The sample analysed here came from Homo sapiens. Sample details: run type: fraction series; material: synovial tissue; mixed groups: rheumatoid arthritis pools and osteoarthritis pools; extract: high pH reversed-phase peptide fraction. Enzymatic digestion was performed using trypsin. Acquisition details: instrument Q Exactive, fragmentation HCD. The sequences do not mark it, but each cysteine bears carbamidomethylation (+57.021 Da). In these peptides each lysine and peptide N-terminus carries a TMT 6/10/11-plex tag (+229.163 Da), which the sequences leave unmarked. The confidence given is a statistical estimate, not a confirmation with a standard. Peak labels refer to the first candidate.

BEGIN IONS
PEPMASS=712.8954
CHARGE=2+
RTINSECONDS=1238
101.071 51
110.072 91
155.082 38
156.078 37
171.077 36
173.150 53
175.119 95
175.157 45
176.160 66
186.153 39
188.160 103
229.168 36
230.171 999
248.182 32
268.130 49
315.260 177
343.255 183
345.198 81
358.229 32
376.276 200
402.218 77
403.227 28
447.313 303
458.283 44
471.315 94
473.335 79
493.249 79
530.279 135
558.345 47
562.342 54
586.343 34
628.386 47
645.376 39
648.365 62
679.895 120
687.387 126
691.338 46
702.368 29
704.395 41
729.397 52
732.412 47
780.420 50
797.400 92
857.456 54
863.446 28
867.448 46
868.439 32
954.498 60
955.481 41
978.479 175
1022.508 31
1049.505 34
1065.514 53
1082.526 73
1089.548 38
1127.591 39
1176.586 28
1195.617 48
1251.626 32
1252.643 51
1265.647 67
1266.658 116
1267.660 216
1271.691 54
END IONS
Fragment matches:
* 230.171 = tag ion
* 447.313 = y2
* 376.276 = y1
* 343.255 = b1
* 315.260 = a1
* 978.479 = b7
* 471.315 = b2
* 1082.526 = y8
* 562.342 = y3
* 1065.514 = y8-NH3
* 101.071 = immonium Q
* 780.420 = y5
* 558.345 = b3
* 732.412 = b5
* 867.448 = y6
* 645.376 = b4
* 1049.505 = b8
* 863.446 = b6
Hits: {"IQSSSMDAK": 0.99}
Mods: only the fixed ones
Precursor mass error: +1.1 ppm
Bond coverage: 8 of 8
Residues whose order the peaks leave open: none